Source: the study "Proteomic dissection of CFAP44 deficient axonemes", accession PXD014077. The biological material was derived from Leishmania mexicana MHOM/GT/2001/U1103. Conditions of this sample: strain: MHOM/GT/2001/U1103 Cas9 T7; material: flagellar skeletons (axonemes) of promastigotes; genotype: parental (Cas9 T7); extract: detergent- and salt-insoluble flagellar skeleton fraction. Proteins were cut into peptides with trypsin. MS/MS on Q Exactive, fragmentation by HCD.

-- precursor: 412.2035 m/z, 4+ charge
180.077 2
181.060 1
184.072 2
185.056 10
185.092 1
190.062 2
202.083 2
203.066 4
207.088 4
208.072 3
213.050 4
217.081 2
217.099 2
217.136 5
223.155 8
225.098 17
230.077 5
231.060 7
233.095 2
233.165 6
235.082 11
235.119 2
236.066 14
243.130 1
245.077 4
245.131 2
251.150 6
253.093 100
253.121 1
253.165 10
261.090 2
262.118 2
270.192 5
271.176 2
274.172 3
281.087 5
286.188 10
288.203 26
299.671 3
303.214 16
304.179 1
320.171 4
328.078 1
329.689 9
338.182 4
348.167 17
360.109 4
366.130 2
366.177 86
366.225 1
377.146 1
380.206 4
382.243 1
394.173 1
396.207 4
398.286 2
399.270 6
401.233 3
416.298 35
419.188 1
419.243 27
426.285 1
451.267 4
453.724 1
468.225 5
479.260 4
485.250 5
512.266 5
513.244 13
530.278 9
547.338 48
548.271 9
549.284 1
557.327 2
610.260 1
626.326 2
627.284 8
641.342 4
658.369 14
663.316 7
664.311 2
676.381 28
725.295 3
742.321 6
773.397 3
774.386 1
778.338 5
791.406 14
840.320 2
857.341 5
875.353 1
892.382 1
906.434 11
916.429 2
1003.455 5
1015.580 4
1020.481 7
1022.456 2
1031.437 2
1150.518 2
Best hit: LDHIFNDDEMLRK
ID confidence: very likely, 90%
Calculated monoisotopic mass: 1644.7930 Da
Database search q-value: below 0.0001
From protein: Adenylosuccinate synthetase (LMXM_13_1190, E9APE3)
Residues: 316-328
Neutral mass: 1644.785 Da
Residues the ladder does not order: L1-H3, R12-K13
Peak annotations:
303.214 → y2+
416.298 → y3+
547.338 → y4+
274.172 → y4++
676.381 → y5+
791.406 → y6+
396.207 → y6++
906.434 → y7+
453.724 → y7++
1020.481 → y8+
366.177 → b3+
479.260 → b4+
626.326 → b5+
286.188 → y2-NH3+
398.286 → y3-H2O+
399.270 → y3-NH3+
658.369 → y5-H2O+
329.689 → y5-H2O++
773.397 → y6-H2O+
774.386 → y6-NH3+
1003.455 → y8-NH3+
1150.518 → y9-NH3+
348.167 → b3-H2O+
338.182 → a3+
451.267 → a4+
202.083 → ND-CO internal
203.066 → DD-CO internal
217.081 → DE-CO internal
217.136 → ML-CO internal
223.155 → HI-CO internal
225.098 → DH-CO internal
230.077 → ND internal
231.060 → DD internal
233.095 → EM-CO internal
245.077 → DE internal
245.131 → ML internal
251.150 → HI internal
253.093 → DH internal
261.090 → EM internal
262.118 → FN internal
270.192 → LR internal
377.146 → FND internal
401.233 → MLR internal
513.244 → DHIF internal
530.278 → EMLR internal